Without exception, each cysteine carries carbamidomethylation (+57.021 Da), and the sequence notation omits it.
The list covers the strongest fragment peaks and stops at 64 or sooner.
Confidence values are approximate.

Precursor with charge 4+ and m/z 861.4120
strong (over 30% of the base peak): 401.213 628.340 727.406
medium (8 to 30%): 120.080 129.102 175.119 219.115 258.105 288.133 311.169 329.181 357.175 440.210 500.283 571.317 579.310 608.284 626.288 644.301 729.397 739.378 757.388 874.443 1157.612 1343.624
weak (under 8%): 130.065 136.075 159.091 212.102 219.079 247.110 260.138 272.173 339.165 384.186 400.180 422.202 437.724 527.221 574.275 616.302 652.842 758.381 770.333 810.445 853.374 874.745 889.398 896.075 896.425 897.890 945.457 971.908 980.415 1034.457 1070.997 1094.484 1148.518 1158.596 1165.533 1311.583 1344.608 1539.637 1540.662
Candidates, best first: {"EAGVTWIPSNTFSYYDHVLDTTAM[Oxidation]VGAVPER": "90%"}
Modified residues: oxidation on M24
Mass error: +0.0 ppm
Intensity explained: 71%
Bonds covered: 14 of 30
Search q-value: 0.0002
Precursor neutral mass: 3441.619 Da
Ions assigned:
* 120.080 = Imm-F
* 136.075 = Imm-Y
* 159.091 = Imm-W
* 175.119 = y1
* 219.079 = internal AM[Oxidation]
* 219.115 = internal M[Oxidation]V-CO
* 247.110 = internal M[Oxidation]V
* 258.105 = b3
* 260.138 = internal TW-CO
* 288.133 = internal TW
* 329.181 = a4
* 339.165 = b4-H2O
* 357.175 = b4
* 384.186 = y3-NH3
* 400.180 = internal PSNT
* 401.213 = y3
* 437.724 = y8(2+)
* 440.210 = b5-H2O
* 500.283 = y4
* 571.317 = y5
* 616.302 = a6
* 626.288 = b6-H2O
* 628.340 = y6
* 644.301 = b6
* 727.406 = y7
* 739.378 = b7-H2O
* 757.388 = b7
* 810.445 = y8-CH4SO
* 874.443 = y8
* 896.075 = y24(3+)
* 945.457 = y17(2+)
* 1034.457 = b18(2+)
* 1148.518 = b20(2+)
* 1343.624 = y24(2+)

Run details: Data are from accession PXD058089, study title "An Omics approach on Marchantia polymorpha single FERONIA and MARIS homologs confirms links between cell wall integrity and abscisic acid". The origin of the sample is Marchantia polymorpha. Experimental condition: run type: fraction series; material: thallus with rhizoids; pooled conditions: Tak-1, Tak-2, Mpfer-1, Mpmri-1; extract: strong cation exchange fractionation; fraction: SCX fraction 7. The peptides come from proteins digested with trypsin. Precursors were fragmented using HCD; instrument: Q Exactive Plus.